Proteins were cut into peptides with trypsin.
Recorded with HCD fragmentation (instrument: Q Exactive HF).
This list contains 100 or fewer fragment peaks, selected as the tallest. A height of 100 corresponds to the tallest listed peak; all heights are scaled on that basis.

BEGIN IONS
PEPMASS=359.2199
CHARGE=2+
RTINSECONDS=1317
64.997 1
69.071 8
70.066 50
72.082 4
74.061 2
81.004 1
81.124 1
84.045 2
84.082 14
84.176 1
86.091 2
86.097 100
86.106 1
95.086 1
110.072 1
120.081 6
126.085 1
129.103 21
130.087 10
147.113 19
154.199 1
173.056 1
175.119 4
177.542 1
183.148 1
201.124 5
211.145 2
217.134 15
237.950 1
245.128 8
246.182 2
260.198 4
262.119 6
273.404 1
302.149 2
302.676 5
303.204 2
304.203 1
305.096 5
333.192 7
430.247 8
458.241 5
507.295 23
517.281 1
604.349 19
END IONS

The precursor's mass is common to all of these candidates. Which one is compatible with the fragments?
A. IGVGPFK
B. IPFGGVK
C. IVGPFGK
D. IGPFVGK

Choice B, IPFGGVK. In terms of matched b and y ions, the counts are 3 for A, 7 for B, 3 for C and 4 for D.

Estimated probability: 95%
Peak assignments: P immonium at 70.066, V immonium at 72.082, K-NH3 immonium at 84.082, L/I immonium at 86.097, F immonium at 120.081, y1-H2O at 129.103, y1-NH3 at 130.087, y1 at 147.113, a2 at 183.148, b2 at 211.145, int. PF-CO at 217.134, int. PF at 245.128, y2 at 246.182, int. FGG at 262.119, int. PFG at 302.149, y6²⁺ at 302.676, y3 at 303.204, int. PFGGV at 458.241, y5 at 507.295, y6 at 604.349